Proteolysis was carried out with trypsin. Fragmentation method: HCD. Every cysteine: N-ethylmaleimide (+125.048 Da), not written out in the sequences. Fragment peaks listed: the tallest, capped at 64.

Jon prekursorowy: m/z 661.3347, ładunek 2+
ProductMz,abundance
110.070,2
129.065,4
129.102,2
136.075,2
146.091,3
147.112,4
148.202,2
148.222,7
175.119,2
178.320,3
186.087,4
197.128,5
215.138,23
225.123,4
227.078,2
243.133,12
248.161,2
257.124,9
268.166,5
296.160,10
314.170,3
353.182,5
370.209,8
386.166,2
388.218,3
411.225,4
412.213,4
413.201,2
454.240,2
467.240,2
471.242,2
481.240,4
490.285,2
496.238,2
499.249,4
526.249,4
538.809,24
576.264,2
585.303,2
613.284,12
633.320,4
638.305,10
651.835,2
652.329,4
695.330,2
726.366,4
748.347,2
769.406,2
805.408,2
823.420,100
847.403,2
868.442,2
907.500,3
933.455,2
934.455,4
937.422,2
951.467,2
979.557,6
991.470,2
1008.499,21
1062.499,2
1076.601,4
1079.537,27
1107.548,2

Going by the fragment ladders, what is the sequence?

The precursor has m/z 661.3347 and charge 2+, which gives a neutral mass of 1320.655 Da.

y ions in order from the C-terminus, measured from water plus a proton (19.018):
y1 147.112: +128.094 = K
y2 248.161: +101.049 = T
y3 411.225: +163.064 = Y
y4 526.249: +115.024 = D
y5 613.284: +87.035 = S
y6 726.366: +113.082 = L/I
y7 823.420: +97.054 = P
y8 951.467: +128.047 = Q
y9 1008.499: +57.032 = G
y10 1079.537: +71.038 = A
Whole peptide (MH+) minus the last y ion: 242.13 = possibly E + L/I, or K + N (order not shown)

Start at 1.007 (a proton) and follow the b series from the N-terminus:
b2 243.133: +242.126 = possibly E + L/I, or K + N (order not shown)
b3 314.170: +71.037 = A
b5 499.249: +185.079 = possibly A + N, or G + Q (order not shown)

Reading, N- to C-terminus: [gap 242.126]AGQPLSDYTK (unresolved stretches are given as masses). Mass does not tell L from I, so L stands for either.

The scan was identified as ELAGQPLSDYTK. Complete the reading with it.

- EL: calculated 242.127, observed 242.126
Its calculated mass is 1320.656 Da, and the precursor gives 1320.655.

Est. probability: 0.99
Annotated peaks: 129.065 -> int(AG), 129.102 -> y1-H2O, 136.075 -> immonium Y, 147.112 -> y1, 186.087 -> int(GQ), 215.138 -> a2, 225.123 -> b2-H2O, 243.133 -> b2, 248.161 -> y2, 257.124 -> int(AGQ), 296.160 -> b3-H2O, 314.170 -> b3, 353.182 -> b4-H2O, 370.209 -> int(LAGQ), 411.225 -> y3, 412.213 -> y7++, 413.201 -> int(PLSD), 467.240 -> y8-H2O++, 481.240 -> b5-H2O, 496.238 -> y9-NH3++, 499.249 -> b5, 526.249 -> y4, 576.264 -> int(PLSDY), 613.284 -> y5, 652.329 -> precursor-H2O++, 726.366 -> y6, 805.408 -> y7-H2O, 823.420 -> y7, 933.455 -> y8-H2O, 934.455 -> y8-NH3, 951.467 -> y8, 991.470 -> y9-NH3, 1008.499 -> y9, 1062.499 -> y10-NH3, 1079.537 -> y10